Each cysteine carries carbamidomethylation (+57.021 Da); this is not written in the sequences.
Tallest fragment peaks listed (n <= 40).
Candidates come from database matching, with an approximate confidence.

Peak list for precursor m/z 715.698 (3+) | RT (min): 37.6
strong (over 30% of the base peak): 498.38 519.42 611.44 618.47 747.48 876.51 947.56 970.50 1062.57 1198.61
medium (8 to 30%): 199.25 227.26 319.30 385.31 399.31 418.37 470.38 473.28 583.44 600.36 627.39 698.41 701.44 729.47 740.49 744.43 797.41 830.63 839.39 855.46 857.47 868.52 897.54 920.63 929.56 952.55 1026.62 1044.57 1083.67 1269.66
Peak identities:
mz,ion
1062.57,y10
970.50,b9
747.48,y7
876.51,y8
618.47,y6
947.56,y9
519.42,y5
1198.61,b11
498.38,b5
611.44,b6
319.30,y3
1083.67,b10
1044.57,y10-H2O
740.49,b7
418.37,y4
855.46,b8
952.55,b9-H2O
470.38,a5
583.44,a6
199.25,a2
399.31,b4
729.47,y7-H2O
1269.66,b12
929.56,y9-H2O
227.26,b2
Plausible peptides:
1. ILGDVLEDDIDAEEVTVATK | 0.99
Calculated monoisotopic mass: 2144.0736 Da
Bond coverage: 15 of 19
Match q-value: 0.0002
Measured neutral mass: 2144.072 Da

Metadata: Experimental condition: run type: fraction series; organism: Candidatus Nanohaloarchaeum antarcticus with Halorubrum lacusprofundi (enrichment co-culture); material: cells (whole cell protein extract); extract: SDS-PAGE gel slice, in-gel trypsin digest; fraction: gel slice below 52 kDa. Digestion of the proteins employed trypsin. Instrument of acquisition: Orbitrap Fusion Lumos. MS2 resolution: low (0.5 m/z tolerance).